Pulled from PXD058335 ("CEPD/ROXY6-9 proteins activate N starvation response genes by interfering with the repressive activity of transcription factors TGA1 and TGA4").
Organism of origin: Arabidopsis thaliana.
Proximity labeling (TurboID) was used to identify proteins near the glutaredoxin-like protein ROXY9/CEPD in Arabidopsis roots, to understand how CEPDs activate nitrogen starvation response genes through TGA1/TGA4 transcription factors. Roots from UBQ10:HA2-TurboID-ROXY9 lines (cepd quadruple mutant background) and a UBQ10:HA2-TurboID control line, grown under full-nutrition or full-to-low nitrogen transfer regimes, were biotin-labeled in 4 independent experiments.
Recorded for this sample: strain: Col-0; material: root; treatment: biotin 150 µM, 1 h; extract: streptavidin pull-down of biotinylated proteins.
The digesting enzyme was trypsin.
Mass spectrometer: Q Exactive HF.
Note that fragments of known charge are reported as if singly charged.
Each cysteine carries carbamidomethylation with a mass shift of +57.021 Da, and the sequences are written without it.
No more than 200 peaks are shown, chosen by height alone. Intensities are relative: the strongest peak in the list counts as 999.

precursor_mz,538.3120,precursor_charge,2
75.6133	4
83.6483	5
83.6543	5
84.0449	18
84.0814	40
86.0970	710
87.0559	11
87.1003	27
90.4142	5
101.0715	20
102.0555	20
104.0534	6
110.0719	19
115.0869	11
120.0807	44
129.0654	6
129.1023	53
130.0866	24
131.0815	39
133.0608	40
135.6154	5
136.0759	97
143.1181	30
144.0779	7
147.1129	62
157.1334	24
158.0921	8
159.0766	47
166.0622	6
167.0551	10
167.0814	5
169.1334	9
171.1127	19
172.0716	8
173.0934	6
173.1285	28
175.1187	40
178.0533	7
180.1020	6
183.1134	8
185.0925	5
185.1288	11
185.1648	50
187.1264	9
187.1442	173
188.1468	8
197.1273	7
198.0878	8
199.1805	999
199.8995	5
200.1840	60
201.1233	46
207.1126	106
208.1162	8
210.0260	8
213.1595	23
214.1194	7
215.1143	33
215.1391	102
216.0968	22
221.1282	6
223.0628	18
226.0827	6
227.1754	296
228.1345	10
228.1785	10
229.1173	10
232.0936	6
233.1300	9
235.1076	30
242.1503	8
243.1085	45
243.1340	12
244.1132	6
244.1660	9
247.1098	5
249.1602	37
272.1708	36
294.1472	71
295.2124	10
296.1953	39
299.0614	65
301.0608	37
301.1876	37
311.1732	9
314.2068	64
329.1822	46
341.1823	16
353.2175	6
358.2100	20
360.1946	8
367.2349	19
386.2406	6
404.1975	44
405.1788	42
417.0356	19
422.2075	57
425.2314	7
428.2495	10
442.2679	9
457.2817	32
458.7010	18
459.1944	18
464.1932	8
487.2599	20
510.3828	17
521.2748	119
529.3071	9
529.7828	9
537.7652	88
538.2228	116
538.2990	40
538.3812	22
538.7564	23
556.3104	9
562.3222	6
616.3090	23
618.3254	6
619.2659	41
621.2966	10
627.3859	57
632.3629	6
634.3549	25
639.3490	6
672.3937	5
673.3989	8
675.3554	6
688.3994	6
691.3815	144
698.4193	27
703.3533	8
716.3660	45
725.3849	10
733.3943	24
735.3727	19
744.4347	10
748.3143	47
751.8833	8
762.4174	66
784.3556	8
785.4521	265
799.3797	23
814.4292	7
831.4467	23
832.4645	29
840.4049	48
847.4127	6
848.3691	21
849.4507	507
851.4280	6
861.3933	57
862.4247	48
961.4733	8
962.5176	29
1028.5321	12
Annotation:
199.1805: a2
86.0970: immonium L/I
849.4507: y8
227.1754: b2
785.4521: y8-64
691.3815: y6
521.2748: y4
294.1472: y2
762.4174: y7
314.2068: b3
147.1129: y1
200.1840: a2 isotope
627.3859: y6-64
422.2075: y3
129.1023: y1-18
185.1648: int. IV-28
159.0766: int. SA
201.1233: int. IS
329.1822: int. ISAG
404.1975: y3-18
405.1788: y3-17
84.0814: immonium K-17
131.0815: int. SA-28
296.1953: b3-18
143.1181: int. GI-28
173.1285: int. IS-28
698.4193: y7-64
87.1003: immonium L/I isotope
634.3549: y5
130.0866: y1-17
831.4467: y8-18
213.1595: int. IV
216.0968: int. SAG
358.2100: y3-64
101.0715: immonium Q
171.1127: int. GI
367.2349: b4-18
84.0449: immonium Q-17
228.1345: int. VQ
228.1785: b2 isotope
442.2679: b5
529.3071: parent-18^2
183.1134: int. IS-18
198.0878: int. SAG-18
242.1503: int. AGI
425.2314: y8^2
104.0534: immonium M
129.0654: int. AG
Leading candidate: LISAGIVQM[Oxidation]K (0.99)
PTMs: oxidation on M9; Molecular formula: C47H86N12O14S; Theoretical neutral mass: 1074.6107 Da; Share of listed intensity explained: 65%; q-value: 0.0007; Measured neutral mass: 1074.609 Da; Order taken from the database: none